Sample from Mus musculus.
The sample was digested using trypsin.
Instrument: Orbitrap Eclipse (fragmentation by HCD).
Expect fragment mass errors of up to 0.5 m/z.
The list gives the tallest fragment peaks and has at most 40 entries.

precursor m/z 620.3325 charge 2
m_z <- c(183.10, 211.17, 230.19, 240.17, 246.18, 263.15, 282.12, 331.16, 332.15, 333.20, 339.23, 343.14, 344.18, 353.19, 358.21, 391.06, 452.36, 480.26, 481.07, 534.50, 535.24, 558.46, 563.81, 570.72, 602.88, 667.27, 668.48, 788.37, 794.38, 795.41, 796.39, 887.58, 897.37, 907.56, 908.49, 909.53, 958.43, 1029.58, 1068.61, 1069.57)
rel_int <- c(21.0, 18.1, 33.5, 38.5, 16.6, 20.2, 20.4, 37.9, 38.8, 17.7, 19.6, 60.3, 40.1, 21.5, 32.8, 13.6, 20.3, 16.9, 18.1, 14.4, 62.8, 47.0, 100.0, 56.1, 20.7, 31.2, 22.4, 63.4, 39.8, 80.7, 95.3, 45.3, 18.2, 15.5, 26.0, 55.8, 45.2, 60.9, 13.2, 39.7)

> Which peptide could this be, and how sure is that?
LPAAVTEPEANK (firm, 99%)

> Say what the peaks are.
y3 332.15
y5 558.46
y7 788.37
y8 887.58
y9 958.43
y10 1029.58
y11 2+ 563.81
b2 211.17
b3 282.12
b4 353.19
b5 452.36
b9 908.49
a2 183.10

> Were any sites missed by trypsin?
No site was missed.

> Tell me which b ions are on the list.
b2, b3, b4, b5 and b9.